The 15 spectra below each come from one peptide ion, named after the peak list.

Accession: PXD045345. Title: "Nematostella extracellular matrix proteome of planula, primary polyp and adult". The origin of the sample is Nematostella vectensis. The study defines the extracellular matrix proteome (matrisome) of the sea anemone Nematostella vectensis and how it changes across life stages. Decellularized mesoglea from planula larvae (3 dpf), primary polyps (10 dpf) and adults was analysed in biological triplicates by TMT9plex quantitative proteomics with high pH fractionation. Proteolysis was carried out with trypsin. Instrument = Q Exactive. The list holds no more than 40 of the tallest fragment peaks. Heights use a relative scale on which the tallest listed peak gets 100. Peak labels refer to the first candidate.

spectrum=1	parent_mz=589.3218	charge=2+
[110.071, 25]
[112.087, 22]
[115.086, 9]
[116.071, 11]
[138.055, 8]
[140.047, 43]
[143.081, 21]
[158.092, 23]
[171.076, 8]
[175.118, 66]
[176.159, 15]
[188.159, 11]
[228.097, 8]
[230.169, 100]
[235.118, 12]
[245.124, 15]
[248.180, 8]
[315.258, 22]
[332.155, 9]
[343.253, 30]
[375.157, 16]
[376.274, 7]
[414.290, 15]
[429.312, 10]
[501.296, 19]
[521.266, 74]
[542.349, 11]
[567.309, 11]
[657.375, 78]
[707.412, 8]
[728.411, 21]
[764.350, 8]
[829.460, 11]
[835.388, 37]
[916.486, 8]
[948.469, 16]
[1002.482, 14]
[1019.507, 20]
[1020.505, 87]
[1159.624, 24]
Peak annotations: 112.087: R-NH3 immonium, 158.092: y1-NH3, 175.118: y1, 230.169: whole tag, 245.124: y2-NH3, 315.258: a1, 332.155: y3-NH3, 343.253: b1, 414.290: b2, 521.266: y5, 542.349: b3, 657.375: b4, 728.411: b5, 764.350: y7, 829.460: b6, 835.388: y8, 916.486: b7
Rank 1: [TMT6plex]-LAQDATSSR 0.99
Modifications: a TMT 6/10/11-plex tag on the N-terminus; Error: -0.9 ppm

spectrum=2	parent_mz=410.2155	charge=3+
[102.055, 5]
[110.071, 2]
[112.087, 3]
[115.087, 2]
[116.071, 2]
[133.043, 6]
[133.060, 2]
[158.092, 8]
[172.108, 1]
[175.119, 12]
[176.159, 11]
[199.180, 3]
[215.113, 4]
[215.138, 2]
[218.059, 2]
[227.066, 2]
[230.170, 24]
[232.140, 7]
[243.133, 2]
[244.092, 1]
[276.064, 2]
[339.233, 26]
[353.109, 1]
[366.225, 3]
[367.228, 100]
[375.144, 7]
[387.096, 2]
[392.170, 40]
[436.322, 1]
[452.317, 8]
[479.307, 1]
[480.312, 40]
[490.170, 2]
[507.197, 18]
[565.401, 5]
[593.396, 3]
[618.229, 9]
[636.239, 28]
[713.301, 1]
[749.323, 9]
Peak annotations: 102.055: E immonium, 110.071: H immonium, 112.087: R-NH3 immonium, 133.043: C(cam) immonium, 158.092: y1-NH3, 175.119: y1, 215.113: y2-NH3, 215.138: int. LE-CO, 218.059: int. C[Carbamidomethyl]G, 230.170: whole tag, 232.140: y2, 243.133: int. LE, 276.064: int. DC[Carbamidomethyl], 339.233: a1, 367.228: b1, 375.144: y3-NH3, 392.170: y3, 452.317: a2, 480.312: b2, 490.170: y4-NH3, 507.197: y4, 565.401: a3, 593.396: b3, 618.229: y5-H2O, 636.239: y5, 749.323: y6
Rank 1: [TMT6plex]-HLLEDC[Carbamidomethyl]GR 0.99
Modifications: a TMT 6/10/11-plex tag on the N-terminus and carbamidomethylation on C6; Error: +1.1 ppm

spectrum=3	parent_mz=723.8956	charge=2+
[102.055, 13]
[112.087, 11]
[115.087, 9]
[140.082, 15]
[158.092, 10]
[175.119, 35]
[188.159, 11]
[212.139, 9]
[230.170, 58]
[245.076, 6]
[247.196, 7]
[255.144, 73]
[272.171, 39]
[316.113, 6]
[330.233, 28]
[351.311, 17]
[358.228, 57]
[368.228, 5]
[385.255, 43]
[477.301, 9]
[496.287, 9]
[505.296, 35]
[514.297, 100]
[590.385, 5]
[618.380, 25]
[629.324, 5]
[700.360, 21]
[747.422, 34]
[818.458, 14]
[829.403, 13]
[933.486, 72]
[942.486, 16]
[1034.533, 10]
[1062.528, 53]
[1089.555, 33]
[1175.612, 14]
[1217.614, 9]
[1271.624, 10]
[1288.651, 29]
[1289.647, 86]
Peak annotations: 102.055: E immonium, 112.087: R-NH3 immonium, 158.092: y1-NH3, 175.119: y1, 230.170: whole tag, 245.076: int. DE, 255.144: y2-NH3, 272.171: y2, 316.113: int. EAD, 330.233: a1, 358.228: b1, 368.228: y3-NH3, 385.255: y3, 477.301: a2, 496.287: y4-H2O, 505.296: b2, 514.297: y4, 590.385: a3, 618.380: b3, 629.324: y5, 700.360: y6, 747.422: b4, 818.458: b5, 829.403: y7, 933.486: b6, 942.486: y8, 1034.533: a7, 1062.528: b7, 1089.555: y9, 1175.612: b8
Rank 1: [TMT6plex]-QFLEADELPR 0.99
Modifications: a TMT 6/10/11-plex tag on the N-terminus; Error: +3.4 ppm

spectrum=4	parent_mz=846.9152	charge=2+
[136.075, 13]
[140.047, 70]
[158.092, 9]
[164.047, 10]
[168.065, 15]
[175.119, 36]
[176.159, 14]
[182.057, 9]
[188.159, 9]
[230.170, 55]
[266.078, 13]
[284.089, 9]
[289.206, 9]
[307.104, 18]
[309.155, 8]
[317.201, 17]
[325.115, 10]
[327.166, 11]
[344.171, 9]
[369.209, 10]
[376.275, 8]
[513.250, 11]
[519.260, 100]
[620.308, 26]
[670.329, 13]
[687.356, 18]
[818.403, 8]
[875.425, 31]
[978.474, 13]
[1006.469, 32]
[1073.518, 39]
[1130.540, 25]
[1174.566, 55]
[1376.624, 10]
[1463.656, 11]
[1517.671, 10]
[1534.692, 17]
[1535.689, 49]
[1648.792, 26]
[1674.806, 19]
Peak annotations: 158.092: y1-NH3, 175.119: y1, 230.170: whole tag, 289.206: a1, 309.155: int. PTQ-H2O, 317.201: b1, 327.166: int. PTQ, 344.171: y2-NH3, 519.260: b3, 620.308: b4, 670.329: y5-NH3, 687.356: y5, 818.403: b6, 875.425: b7, 978.474: a8, 1006.469: b8, 1073.518: y9, 1174.566: y10, 1376.624: y12
Rank 1: [TMT6plex]-SSDTPTGMPTQWR 0.99
Modifications: a TMT 6/10/11-plex tag on the N-terminus; Error: +1.1 ppm

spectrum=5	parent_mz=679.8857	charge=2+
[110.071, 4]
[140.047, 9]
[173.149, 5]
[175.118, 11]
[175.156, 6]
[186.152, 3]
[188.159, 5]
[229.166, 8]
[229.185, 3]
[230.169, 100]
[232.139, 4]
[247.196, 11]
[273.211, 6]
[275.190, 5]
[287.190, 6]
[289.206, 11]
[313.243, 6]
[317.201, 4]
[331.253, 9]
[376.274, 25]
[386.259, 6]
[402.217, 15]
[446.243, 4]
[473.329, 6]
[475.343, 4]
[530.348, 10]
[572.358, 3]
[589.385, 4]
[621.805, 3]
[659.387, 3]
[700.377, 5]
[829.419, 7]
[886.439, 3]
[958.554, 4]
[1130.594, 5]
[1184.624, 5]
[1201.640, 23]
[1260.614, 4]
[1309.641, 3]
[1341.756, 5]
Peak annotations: 230.169: whole tag, 287.190: b1, 376.274: y1, 402.217: b2, 473.329: y2, 530.348: y3, 659.387: y4, 700.377: b5, 829.419: b6, 886.439: b7
Rank 1: [TMT6plex]-GDQGLEGPK[TMT6plex] 0.99
Modifications: a TMT 6/10/11-plex tag on the N-terminus and a TMT 6/10/11-plex tag on K9; Error: -2.9 ppm

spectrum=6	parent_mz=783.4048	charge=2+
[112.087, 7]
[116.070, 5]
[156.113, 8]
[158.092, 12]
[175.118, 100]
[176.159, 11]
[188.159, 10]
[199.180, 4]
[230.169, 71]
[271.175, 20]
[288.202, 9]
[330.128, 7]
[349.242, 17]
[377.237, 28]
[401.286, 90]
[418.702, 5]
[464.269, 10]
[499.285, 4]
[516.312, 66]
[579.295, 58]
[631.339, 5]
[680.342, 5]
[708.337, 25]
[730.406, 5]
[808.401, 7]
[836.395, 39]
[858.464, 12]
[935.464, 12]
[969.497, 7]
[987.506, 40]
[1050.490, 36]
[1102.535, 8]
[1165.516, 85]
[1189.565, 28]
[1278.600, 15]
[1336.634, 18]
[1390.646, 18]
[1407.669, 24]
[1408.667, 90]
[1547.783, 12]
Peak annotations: 112.087: R-NH3 immonium, 158.092: y1-NH3, 175.118: y1, 230.169: whole tag, 271.175: y2-NH3, 288.202: y2, 330.128: int. VDD, 349.242: a1, 377.237: b1, 401.286: y3, 464.269: b2, 499.285: y4-NH3, 516.312: y4, 579.295: b3, 631.339: y5, 680.342: a4, 708.337: b4, 730.406: y6, 808.401: a5, 836.395: b5, 858.464: y7, 935.464: b6, 969.497: y8-H2O, 987.506: y8, 1050.490: b7, 1102.535: y9, 1165.516: b8, 1189.565: y10, 1278.600: b9
Rank 1: [TMT6plex]-FSDEQVDDILR 0.99
Modifications: a TMT 6/10/11-plex tag on the N-terminus; Error: +0.9 ppm

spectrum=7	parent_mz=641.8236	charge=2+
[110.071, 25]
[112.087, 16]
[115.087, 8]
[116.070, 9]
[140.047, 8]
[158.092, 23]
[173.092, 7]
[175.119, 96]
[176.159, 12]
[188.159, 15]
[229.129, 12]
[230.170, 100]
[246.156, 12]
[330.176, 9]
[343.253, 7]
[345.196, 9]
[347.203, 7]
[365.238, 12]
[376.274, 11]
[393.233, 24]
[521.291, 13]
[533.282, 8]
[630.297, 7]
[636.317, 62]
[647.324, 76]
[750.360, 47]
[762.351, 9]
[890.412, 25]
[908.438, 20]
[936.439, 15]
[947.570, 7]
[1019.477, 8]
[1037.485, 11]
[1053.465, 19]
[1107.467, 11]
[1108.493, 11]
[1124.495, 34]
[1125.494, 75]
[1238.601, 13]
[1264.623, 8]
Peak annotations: 112.087: R-NH3 immonium, 158.092: y1-NH3, 173.092: int. TA, 175.119: y1, 229.129: y2-NH3, 230.170: whole tag, 246.156: y2, 330.176: y3-NH3, 347.203: y3, 365.238: a1, 393.233: b1, 521.291: b2, 533.282: y4, 630.297: y5-NH3, 636.317: b3, 647.324: y5, 750.360: b4, 762.351: y6, 890.412: y7, 908.438: a5, 936.439: b5, 1019.477: b6-H2O, 1037.485: b6
Rank 1: [TMT6plex]-YQDNWTAR 0.99
Modifications: a TMT 6/10/11-plex tag on the N-terminus; Error: +1.7 ppm

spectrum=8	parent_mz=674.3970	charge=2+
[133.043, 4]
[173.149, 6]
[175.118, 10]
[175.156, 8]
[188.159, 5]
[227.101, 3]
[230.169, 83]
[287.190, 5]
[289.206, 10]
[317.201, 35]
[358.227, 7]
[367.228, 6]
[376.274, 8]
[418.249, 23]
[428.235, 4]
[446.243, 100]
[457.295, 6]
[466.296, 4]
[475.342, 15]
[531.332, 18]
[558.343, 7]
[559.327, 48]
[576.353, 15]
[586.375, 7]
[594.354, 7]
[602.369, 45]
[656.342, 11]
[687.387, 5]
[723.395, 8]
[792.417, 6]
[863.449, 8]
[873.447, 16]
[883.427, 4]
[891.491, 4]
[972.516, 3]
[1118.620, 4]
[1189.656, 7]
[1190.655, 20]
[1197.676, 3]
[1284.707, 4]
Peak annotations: 230.169: whole tag, 287.190: b1, 358.227: b2, 376.274: y1, 457.295: b3, 475.342: y2, 558.343: b4, 687.387: b5, 873.447: b7, 891.491: y6, 972.516: b8
Rank 1: [TMT6plex]-GAVTEADVK[TMT6plex] 0.90
Modifications: a TMT 6/10/11-plex tag on the N-terminus and a TMT 6/10/11-plex tag on K9; Error: -1.2 ppm

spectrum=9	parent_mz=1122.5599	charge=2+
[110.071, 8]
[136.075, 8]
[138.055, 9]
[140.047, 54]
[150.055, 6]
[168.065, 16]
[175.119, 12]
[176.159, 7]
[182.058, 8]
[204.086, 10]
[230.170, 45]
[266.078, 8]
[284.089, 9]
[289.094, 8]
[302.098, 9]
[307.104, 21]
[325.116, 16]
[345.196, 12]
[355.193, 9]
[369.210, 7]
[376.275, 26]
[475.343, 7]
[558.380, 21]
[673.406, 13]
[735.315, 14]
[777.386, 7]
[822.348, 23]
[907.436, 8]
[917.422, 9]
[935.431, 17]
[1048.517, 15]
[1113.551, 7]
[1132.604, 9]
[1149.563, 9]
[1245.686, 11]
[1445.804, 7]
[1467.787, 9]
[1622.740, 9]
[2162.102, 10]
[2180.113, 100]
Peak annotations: 230.170: whole tag, 345.196: b1, 376.275: y1, 475.343: y2, 558.380: y3-CH4SO, 673.406: y4-CH4SO, 735.315: b4, 822.348: b5, 907.436: a6, 917.422: b6-H2O, 935.431: b6, 1048.517: b7, 1113.551: prec-H2O^2+, 1132.604: y9-CH4SO, 1149.563: b8, 1245.686: y10-CH4SO, 1445.804: y12-CH4SO, 1622.740: b13
Rank 1: [TMT6plex]-DC[Carbamidomethyl]TESILTGSVDDM[Oxidation]VK[TMT6plex] 0.99
Modifications: a TMT 6/10/11-plex tag on the N-terminus, carbamidomethylation on C2, oxidation on M14 and a TMT 6/10/11-plex tag on K16; Error: -0.6 ppm

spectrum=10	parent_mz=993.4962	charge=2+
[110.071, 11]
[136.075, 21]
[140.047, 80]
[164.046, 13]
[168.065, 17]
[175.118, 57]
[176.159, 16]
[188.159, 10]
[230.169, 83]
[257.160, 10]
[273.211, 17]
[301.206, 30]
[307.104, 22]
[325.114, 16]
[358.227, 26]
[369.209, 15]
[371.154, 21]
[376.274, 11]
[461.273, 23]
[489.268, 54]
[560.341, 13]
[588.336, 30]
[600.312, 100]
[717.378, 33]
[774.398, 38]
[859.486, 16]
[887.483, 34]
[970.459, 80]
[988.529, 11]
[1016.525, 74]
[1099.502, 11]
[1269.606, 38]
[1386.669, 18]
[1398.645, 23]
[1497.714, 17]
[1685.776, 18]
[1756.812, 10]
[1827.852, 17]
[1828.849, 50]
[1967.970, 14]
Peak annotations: 136.075: Y immonium, 175.118: y1, 230.169: whole tag, 257.160: y2-NH3, 273.211: a1, 301.206: b1, 358.227: b2, 371.154: int. PGTD, 461.273: a3, 489.268: b3, 560.341: a4, 588.336: b4, 600.312: y4, 717.378: b5, 774.398: b6, 859.486: a7, 887.483: b7, 970.459: y8, 988.529: a8, 1016.525: b8, 1099.502: y9, 1269.606: y11, 1386.669: b12, 1398.645: y12, 1497.714: y13, 1685.776: y15
Rank 1: [TMT6plex]-AGMVEGLEPGTDYYVR 0.99
Modifications: a TMT 6/10/11-plex tag on the N-terminus; Error: +0.6 ppm

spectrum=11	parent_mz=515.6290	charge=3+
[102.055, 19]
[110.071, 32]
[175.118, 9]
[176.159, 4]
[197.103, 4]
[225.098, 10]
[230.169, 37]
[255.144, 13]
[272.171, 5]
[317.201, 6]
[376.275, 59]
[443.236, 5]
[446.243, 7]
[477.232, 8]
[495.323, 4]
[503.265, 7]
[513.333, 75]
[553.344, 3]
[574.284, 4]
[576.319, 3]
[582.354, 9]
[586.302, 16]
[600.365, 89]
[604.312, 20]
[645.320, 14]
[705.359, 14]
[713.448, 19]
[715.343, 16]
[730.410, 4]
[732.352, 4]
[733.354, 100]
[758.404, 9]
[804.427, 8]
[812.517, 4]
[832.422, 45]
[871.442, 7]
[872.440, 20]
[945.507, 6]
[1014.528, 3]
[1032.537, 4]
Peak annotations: 102.055: E immonium, 110.071: H immonium, 197.103: int. SH-CO, 225.098: int. SH, 230.169: whole tag, 317.201: b1, 376.275: y1, 446.243: b2, 495.323: y2-H2O, 503.265: b3, 513.333: y2, 576.319: a4, 582.354: y3-H2O, 586.302: b4-H2O, 600.365: y3, 604.312: b4, 705.359: a5, 713.448: y4, 715.343: b5-H2O, 733.354: b5, 804.427: a6, 812.517: y5, 832.422: b6, 945.507: b7, 1014.528: b8-H2O, 1032.537: b8
Rank 1: [TMT6plex]-SEGTEVISHK[TMT6plex] 0.99
Modifications: a TMT 6/10/11-plex tag on the N-terminus and a TMT 6/10/11-plex tag on K10; Error: +2.6 ppm

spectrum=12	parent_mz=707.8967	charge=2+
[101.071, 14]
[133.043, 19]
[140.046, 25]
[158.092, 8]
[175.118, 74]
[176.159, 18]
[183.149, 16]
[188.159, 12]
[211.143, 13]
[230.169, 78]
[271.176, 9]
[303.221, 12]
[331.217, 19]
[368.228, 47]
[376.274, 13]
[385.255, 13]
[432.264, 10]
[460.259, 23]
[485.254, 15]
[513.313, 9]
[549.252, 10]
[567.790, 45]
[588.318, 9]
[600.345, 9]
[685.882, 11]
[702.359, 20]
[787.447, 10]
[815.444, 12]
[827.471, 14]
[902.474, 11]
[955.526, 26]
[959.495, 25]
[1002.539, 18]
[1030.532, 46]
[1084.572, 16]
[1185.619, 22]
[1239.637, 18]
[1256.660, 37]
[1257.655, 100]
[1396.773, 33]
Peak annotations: 101.071: Q immonium, 158.092: y1-NH3, 175.118: y1, 183.149: int. PL-CO, 211.143: int. PL, 230.169: whole tag, 271.176: y2-NH3, 303.221: a1, 331.217: b1, 368.228: y3-NH3, 385.255: y3, 432.264: a2, 460.259: b2, 513.313: y5, 588.318: b3, 600.345: y6, 702.359: b5, 787.447: a6, 815.444: b6, 827.471: y9, 902.474: b7, 955.526: y10, 959.495: b8, 1002.539: a9, 1030.532: b9, 1084.572: y11
Rank 1: [TMT6plex]-TEQGGLSGAPLR 0.99
Modifications: a TMT 6/10/11-plex tag on the N-terminus; Error: +0.7 ppm

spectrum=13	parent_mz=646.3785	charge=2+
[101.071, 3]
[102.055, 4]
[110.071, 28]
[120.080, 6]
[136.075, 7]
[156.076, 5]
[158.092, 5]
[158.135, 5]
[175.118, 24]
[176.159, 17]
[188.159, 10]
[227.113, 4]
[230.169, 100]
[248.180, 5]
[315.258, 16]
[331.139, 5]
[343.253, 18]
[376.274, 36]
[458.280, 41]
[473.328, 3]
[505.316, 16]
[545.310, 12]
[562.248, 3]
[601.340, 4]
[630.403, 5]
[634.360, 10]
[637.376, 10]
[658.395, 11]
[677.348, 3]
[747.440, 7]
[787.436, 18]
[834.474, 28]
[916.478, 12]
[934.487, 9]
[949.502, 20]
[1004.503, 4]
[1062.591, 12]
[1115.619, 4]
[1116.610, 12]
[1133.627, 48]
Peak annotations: 102.055: E immonium, 230.169: whole tag, 315.258: a1, 343.253: b1, 376.274: y1, 458.280: b2, 505.316: y2, 545.310: b3, 630.403: a4, 634.360: y3, 637.376: prec-H2O^2+, 658.395: b4, 747.440: y4, 787.436: b5, 834.474: y5, 916.478: b6, 949.502: y6
Rank 1: [TMT6plex]-LDSLEEK[TMT6plex] 0.99
Modifications: a TMT 6/10/11-plex tag on the N-terminus and a TMT 6/10/11-plex tag on K7; Error: -1.0 ppm

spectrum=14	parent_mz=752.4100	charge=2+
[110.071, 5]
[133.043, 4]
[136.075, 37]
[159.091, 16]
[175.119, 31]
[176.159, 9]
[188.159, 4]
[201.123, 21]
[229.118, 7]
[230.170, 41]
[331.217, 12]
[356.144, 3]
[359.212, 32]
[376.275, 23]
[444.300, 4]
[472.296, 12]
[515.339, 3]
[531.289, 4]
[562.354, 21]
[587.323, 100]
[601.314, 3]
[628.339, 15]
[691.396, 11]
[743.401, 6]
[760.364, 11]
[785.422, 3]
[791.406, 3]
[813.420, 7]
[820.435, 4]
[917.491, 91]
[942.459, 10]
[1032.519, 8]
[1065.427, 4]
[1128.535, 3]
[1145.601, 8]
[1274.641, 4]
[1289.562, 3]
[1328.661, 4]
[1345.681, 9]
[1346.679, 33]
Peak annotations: 159.091: W immonium, 201.123: int. LD-CO, 229.118: int. LD, 230.170: whole tag, 331.217: a1, 356.144: int. PEE, 359.212: b1, 376.275: y1, 444.300: a2, 472.296: b2, 562.354: y2, 587.323: b3, 691.396: y3, 743.401: prec-H2O^2+, 785.422: a5, 813.420: b5, 820.435: y4, 917.491: y5, 942.459: b6, 1032.519: y6, 1128.535: b7, 1145.601: y7
Rank 1: [TMT6plex]-ELDPEEWK[TMT6plex] 0.99
Modifications: a TMT 6/10/11-plex tag on the N-terminus and a TMT 6/10/11-plex tag on K8; Error: +2.1 ppm

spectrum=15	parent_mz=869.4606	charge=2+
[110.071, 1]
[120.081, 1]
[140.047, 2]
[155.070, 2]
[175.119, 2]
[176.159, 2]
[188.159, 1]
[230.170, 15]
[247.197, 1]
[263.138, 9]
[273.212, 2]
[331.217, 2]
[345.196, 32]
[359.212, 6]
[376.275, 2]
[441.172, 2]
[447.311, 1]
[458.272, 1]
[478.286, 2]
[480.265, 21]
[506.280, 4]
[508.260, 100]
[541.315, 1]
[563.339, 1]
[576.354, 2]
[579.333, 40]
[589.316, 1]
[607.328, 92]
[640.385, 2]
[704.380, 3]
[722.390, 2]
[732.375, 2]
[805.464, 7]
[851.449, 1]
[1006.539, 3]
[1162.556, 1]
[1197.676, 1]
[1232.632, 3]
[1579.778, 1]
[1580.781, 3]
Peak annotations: 120.081: F immonium, 230.170: whole tag, 331.217: a1, 359.212: b1, 376.275: y1, 447.311: y2, 478.286: a2, 506.280: b2, 576.354: y3, 704.380: a4, 732.375: b4, 1006.539: y7, 1162.556: b8, 1232.632: y9
Rank 1: [TMT6plex]-EFPEPFADEAK[TMT6plex] 0.90
Modifications: a TMT 6/10/11-plex tag on the N-terminus and a TMT 6/10/11-plex tag on K11; Error: +2.3 ppm